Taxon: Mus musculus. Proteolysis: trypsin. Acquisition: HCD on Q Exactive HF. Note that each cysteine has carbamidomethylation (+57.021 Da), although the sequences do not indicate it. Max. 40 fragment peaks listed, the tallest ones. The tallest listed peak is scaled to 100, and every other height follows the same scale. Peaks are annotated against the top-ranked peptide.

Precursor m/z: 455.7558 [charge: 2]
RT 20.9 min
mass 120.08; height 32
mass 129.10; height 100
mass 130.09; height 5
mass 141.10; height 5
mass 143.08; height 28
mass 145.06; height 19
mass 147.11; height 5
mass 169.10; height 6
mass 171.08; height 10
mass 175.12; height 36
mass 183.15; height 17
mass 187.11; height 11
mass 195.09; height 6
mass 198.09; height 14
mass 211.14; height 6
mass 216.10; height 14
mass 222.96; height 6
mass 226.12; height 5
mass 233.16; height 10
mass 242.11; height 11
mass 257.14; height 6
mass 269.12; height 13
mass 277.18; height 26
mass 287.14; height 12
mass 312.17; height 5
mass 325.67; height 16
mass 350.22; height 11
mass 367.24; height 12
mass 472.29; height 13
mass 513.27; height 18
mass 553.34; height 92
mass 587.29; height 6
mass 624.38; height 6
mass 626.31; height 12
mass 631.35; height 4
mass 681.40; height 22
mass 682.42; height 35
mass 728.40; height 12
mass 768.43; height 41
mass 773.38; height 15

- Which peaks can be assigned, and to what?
  187.11,y2
553.34,y5
277.18,y5²⁺
624.38,y6
681.40,y7
768.43,y8
143.08,b2
287.14,b4
169.10,y2-H2O
269.12,b4-H2O
198.09,int(ASG-H2O)
216.10,int(ASG)
226.12,int(GAP)
367.24,int(PLR)

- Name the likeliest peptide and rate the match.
  AASGAPLRPA [secure]

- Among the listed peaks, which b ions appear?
  b2 and b4.

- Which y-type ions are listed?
  y2, y5, y6, y7 and y8.